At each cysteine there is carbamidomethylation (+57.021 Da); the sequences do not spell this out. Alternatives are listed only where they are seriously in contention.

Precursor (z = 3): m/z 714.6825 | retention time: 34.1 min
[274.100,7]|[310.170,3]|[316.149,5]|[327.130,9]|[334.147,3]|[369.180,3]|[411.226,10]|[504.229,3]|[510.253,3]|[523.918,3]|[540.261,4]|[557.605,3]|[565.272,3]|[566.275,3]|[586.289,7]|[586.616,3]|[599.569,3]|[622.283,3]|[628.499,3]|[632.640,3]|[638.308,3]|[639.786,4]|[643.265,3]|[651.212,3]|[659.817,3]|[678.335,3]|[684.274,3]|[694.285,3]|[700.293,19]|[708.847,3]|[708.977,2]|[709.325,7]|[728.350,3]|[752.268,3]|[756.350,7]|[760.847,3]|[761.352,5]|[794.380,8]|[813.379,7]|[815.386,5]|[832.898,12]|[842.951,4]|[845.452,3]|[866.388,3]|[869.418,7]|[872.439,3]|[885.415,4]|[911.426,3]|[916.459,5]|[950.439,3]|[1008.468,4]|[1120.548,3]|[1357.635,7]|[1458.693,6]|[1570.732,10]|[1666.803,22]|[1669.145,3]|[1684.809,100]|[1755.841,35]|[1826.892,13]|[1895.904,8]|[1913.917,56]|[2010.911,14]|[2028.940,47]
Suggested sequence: LDSAAPQTHTLGHICETYK (almost certain, 99%)
Molecular formula: C92H144N26O31S | Error: +2.1 ppm | Intensity explained: 69% | Cleavages seen: 13 of 18 | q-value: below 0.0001 | Neutral mass: 2141.026 Da
What each peak is: 1684.809 is y(14)+, 1913.917 is y(17)+, 2028.940 is y(18)+, 1755.841 is y(15)+, 1666.803 is y(14)-H2O+, 700.293 is y(5)+, 2010.911 is y(18)-H2O+, 1826.892 is y(16)+, 1570.732 is y(13)-NH3+, 411.226 is y(3)+, 1895.904 is y(17)-H2O+, 794.380 is y(13)++, 813.379 is y(6)+, 869.418 is y(15)-H2O++, 316.149 is b(3)+, 540.261 is y(4)+, 1120.548 is y(9)+, 504.229 is y(8)++, 369.180 is b(4)-H2O+, 950.439 is y(7)+, 565.272 is internal-PQTHT

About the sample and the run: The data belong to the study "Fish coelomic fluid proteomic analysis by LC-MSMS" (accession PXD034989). The proteins underwent trypsin digestion. Mass spectrometer: timsTOF Pro.